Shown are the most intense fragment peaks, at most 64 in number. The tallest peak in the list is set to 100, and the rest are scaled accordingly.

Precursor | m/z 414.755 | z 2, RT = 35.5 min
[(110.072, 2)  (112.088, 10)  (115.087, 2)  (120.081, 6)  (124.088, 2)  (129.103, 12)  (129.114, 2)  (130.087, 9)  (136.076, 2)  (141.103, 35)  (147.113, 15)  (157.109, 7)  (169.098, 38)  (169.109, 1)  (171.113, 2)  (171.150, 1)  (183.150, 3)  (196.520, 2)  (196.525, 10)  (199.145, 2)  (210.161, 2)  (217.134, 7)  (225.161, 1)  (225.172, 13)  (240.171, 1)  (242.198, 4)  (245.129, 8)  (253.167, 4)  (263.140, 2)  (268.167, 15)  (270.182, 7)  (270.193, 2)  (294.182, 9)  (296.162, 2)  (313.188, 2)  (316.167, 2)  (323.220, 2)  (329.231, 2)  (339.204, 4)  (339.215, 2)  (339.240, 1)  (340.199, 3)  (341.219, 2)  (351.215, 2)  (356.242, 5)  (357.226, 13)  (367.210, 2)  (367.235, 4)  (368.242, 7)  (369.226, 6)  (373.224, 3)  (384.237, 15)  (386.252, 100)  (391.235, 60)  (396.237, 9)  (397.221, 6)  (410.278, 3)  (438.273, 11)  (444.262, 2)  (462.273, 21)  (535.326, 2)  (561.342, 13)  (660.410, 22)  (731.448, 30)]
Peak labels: b2+ at 169.10; a2+ at 141.10; y7+ at 731.45; y6+ at 660.41; y4+ at 462.27; y1+ at 147.11; b3+ at 268.17; y5+ at 561.34; y1-H2O+ at 129.10; y1-NH3+ at 130.09; y2+ at 294.18; int(AVV) at 270.18; immonium F at 120.08; b4+ at 367.24; int(PAF) at 316.17; b6+ at 535.33; y4-H2O+ at 444.26; a4+ at 339.24; a3+ at 240.17
Proposed peptide: PAVVPAFK (possible, 60%); PAVVAPFK (possible, 40%)
The peaks leave doubt about the order of one residue pair.

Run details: Origin (species): Homo sapiens. Recorded for this sample: strain: HEK293; material: cells; fraction: 13. Precursors were fragmented using HCD.